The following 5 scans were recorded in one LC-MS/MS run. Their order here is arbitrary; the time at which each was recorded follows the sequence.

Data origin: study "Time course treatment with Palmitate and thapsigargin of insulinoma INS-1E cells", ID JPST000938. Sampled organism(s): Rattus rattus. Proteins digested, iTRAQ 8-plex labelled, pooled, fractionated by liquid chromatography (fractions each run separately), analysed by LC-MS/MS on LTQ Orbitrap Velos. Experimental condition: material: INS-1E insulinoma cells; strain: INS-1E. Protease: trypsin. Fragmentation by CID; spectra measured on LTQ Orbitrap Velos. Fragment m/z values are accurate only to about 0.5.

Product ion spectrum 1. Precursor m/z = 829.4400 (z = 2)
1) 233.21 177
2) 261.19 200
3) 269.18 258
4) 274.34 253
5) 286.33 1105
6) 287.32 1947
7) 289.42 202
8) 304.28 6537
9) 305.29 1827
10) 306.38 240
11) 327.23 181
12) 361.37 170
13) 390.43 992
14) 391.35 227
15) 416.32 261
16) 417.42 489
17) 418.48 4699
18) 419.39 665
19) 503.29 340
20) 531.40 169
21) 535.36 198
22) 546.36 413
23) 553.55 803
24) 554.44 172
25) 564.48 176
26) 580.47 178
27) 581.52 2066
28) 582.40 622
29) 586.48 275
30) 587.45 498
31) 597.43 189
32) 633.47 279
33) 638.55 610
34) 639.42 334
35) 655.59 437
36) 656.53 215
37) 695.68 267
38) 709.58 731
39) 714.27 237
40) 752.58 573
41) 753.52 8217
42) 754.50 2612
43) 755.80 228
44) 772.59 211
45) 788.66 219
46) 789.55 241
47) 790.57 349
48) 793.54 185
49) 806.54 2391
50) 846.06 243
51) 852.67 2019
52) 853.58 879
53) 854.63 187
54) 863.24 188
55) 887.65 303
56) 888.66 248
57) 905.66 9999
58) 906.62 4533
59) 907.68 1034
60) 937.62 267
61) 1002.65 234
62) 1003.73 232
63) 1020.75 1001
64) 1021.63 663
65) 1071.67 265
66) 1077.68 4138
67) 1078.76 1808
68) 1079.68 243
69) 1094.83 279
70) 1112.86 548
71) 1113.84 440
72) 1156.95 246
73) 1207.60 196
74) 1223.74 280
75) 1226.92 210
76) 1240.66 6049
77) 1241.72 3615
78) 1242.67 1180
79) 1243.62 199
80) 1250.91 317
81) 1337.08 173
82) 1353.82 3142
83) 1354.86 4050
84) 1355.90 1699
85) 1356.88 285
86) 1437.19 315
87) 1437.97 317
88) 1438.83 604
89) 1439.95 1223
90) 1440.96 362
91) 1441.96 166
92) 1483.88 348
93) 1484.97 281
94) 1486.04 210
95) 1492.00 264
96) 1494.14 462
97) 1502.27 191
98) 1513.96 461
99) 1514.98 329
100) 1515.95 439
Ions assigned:
304.28,y2 +ER
546.36,y4 +IE
709.58,y5 +Y
806.54,y6 +P
905.66,y7 +V
1020.75,y8 +D
1077.68,y9 +G
1240.66,y10 +Y
418.48,b1 +(+304.21)-L
581.52,b2 +Y
638.55,b3 +G
753.52,b4 +D
852.67,b5 +V
1112.86,b7 +PY
1354.86,b9 +IE
1483.88,b10 +E
286.33,y2-H2O
287.32,y2-NH3
416.32,y3-NH3
789.55,y6-NH3
887.65,y7-H2O
1002.65,y8-H2O
1223.74,y10-NH3
1094.83,b7-H2O
390.43,a1
553.55,a2
419.39,b1+i
582.40,b2+i
639.42,b3+i
754.50,b4+i
853.58,b5+i
906.62,y7+i
1021.63,y8+i
1078.76,y9+i
1113.84,b7+i
1241.72,y10+i
1355.90,b9+i
1484.97,b10+i
Candidate: (+304.21)-LYGDVPYIEER
Certainty: 0.99
RT (min): 50.0

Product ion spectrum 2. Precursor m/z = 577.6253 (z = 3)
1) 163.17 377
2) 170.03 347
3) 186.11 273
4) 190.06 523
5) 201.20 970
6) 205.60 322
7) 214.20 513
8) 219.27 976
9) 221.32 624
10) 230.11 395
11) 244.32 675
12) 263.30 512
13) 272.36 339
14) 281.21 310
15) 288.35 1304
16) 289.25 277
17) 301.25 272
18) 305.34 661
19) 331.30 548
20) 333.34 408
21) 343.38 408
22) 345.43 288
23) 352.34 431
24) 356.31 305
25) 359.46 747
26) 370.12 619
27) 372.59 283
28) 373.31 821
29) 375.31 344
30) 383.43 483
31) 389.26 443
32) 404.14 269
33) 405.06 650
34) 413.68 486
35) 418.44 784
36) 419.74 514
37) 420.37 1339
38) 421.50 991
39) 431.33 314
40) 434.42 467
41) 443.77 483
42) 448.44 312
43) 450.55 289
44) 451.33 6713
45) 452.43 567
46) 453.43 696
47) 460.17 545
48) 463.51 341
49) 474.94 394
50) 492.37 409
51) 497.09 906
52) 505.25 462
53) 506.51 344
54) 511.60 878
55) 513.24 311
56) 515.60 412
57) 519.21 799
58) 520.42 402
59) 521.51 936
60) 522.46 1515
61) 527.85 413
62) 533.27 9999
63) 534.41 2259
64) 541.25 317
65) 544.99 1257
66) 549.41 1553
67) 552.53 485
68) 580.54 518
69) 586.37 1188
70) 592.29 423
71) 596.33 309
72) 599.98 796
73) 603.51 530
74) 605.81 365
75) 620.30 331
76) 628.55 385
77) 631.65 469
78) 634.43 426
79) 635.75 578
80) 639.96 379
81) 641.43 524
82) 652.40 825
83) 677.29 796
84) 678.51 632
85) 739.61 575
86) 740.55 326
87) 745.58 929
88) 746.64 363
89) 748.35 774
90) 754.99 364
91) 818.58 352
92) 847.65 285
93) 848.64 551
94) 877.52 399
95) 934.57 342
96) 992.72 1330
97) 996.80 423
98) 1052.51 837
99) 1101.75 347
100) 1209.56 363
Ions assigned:
451.33,y1 +K(+304.21)
522.46,y2 +A
739.61,y4 +C(+57.02)G
420.37,b1 +(+304.21)-D
533.27,b2 +I
745.58,b4 +PD
373.31,b4²⁺
992.72,b6 +C(+57.02)S
497.09,b6²⁺
1209.56,b8 +C(+57.02)G
452.43,y1+i
534.41,b2+i
740.55,y4+i
746.64,b4+i
Candidate: (+304.21)-DIPDC(+57.02)SC(+57.02)GAK(+304.21)
Certainty: 0.99
RT (min): 22.9

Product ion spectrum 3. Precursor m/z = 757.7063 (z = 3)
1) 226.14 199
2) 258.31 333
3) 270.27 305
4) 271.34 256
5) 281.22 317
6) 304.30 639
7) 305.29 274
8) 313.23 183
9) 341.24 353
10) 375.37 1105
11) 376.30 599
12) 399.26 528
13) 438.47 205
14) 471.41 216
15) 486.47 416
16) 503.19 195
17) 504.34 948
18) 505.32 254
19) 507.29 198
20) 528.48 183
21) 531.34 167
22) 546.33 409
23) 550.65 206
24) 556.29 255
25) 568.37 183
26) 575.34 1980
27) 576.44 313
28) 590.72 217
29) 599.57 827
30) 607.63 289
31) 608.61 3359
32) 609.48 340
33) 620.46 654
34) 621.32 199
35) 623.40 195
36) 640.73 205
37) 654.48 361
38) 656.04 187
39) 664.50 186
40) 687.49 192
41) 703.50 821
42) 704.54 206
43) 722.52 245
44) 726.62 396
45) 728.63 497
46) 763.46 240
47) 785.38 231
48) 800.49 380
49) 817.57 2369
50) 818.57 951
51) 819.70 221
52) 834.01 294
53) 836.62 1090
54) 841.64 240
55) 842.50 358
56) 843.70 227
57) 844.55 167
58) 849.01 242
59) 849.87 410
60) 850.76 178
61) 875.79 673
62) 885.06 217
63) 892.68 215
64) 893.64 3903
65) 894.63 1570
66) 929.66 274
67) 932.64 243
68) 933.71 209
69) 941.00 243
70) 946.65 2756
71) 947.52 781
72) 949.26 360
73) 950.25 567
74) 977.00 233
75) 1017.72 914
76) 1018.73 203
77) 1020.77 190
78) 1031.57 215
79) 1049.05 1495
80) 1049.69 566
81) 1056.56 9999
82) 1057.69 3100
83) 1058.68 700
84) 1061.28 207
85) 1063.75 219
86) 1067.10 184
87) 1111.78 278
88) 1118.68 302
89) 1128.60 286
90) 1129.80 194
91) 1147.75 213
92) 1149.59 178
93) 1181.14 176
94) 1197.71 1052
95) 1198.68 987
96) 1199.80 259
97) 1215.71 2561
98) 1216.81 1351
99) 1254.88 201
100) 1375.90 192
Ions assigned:
304.30,y2 +ER
375.37,y3 +A
504.34,y4 +E
575.34,y5 +A
703.50,y6 +Q
817.57,y7 +N
946.65,y8 +E
1017.72,y9 +A
1118.68,y10 +T
1215.71,y11 +P
608.61,y11²⁺
620.46,b3 +(+304.21)-TTL
836.62,b5 +ES
893.64,b6 +G
1056.56,b7 +Y
1254.88,b9 +PT
849.01,b13²⁺
1049.05,b17²⁺
486.47,y4-H2O
800.49,y7-NH3
1197.71,y11-H2O
599.57,y11-H2O²⁺
505.32,y4+i
576.44,y5+i
621.32,b3+i
704.54,y6+i
894.63,b6+i
947.52,y8+i
1018.73,y9+i
1057.69,b7+i
1198.68,y11-H2O+i
1216.81,y11+i
Candidate: (+304.21)-TTLESGYPTAENQAEAER
Certainty: 0.99
RT (min): 36.3

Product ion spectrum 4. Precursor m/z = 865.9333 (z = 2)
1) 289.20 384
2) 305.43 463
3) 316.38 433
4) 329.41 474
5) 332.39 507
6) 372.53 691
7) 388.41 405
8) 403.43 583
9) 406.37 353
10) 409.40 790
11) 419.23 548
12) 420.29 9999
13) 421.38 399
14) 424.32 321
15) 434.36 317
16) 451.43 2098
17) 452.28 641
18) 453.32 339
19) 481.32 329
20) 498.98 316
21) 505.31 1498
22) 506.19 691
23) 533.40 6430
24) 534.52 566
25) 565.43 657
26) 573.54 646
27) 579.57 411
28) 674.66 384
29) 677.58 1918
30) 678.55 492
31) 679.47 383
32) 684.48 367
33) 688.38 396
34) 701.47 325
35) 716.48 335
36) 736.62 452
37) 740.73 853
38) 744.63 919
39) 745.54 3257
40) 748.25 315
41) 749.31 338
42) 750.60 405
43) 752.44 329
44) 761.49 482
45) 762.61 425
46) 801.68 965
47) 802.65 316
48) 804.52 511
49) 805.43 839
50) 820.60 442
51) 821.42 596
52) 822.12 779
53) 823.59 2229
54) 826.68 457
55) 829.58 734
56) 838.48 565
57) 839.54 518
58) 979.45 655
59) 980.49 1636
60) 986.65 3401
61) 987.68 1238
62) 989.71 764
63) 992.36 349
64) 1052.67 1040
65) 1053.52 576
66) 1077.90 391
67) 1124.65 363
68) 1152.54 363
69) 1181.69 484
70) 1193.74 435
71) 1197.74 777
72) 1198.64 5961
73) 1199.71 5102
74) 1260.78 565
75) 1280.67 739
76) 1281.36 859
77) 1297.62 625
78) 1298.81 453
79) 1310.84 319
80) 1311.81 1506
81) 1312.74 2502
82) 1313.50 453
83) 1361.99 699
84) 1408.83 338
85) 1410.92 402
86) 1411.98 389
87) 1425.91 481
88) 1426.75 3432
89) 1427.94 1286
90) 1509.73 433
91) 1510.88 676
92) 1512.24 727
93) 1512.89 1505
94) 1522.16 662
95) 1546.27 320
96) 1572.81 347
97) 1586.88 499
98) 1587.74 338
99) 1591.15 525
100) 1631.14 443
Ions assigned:
451.43,y1 +K(+304.21)
579.57,y3 +GA
986.65,y6 +C(+57.02)SC(+57.02)
1198.64,y8 +PD
1311.81,y9 +I
420.29,b1 +(+304.21)-D
533.40,b2 +I
745.54,b4 +PD
1152.54,b7 +C(+57.02)SC(+57.02)
1280.67,b9 +GA
434.36,y1-NH3
1124.65,a7
505.31,a2 or y2-NH3
421.38,b1+i
452.28,y1+i
534.52,b2+i
987.68,y6+i
1199.71,y8+i
Candidate: (+304.21)-DIPDC(+57.02)SC(+57.02)GAK(+304.21)
Certainty: 0.98
RT (min): 23.7

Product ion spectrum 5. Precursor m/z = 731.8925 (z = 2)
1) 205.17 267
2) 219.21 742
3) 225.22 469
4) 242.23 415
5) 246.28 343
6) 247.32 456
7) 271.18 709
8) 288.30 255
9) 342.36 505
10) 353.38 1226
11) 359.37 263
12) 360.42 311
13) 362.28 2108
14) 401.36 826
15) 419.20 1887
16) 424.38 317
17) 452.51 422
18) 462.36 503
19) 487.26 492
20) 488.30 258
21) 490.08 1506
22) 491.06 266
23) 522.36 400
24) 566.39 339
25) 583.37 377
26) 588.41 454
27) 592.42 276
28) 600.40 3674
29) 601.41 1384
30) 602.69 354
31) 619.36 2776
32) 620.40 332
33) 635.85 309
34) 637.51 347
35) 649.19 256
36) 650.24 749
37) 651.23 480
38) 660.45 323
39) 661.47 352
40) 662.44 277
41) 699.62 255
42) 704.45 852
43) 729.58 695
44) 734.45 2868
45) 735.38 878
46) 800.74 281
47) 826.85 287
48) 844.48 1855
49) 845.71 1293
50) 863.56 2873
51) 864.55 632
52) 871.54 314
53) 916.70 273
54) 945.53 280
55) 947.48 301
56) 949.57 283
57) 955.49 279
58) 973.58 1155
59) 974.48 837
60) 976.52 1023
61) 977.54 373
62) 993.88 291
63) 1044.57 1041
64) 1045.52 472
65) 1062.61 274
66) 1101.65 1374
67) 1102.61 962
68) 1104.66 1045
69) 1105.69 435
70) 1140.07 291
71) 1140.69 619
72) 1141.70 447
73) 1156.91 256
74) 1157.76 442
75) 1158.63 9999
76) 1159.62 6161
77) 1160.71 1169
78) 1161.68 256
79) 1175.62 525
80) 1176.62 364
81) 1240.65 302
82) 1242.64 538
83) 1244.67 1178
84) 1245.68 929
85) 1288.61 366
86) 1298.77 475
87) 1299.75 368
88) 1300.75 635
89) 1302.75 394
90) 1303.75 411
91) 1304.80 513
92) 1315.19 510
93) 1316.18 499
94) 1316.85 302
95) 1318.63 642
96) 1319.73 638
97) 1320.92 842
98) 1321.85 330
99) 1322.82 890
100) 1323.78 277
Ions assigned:
288.30,y2 +LR
359.37,y3 +A
600.40,y5 +LQ
729.58,y6 +E
844.48,y7 +D
973.58,y8 +E
1044.57,y9 +A
1101.65,y10 +G
362.28,b1 +(+304.21)-G
419.20,b2 +G
490.08,b3 +A
619.36,b4 +E
734.45,b5 +D
863.56,b6 +E
976.52,b7 +L
1104.66,b8 +Q
1175.62,b9 +A
1288.61,b10 +L
271.18,y2-NH3
583.37,y5-NH3
955.49,y8-H2O
401.36,b2-H2O
1158.63,b9-NH3
462.36,a3
491.06,b3+i
620.40,b4+i
735.38,b5+i
864.55,b6+i
974.48,y8+i
977.54,b7+i
1045.52,y9+i
1102.61,y10+i
1105.69,b8+i
1159.62,b9-NH3+i
1176.62,b9+i
Candidate: (+304.21)-GGAEDELQALR
Certainty: 0.99
RT (min): 40.6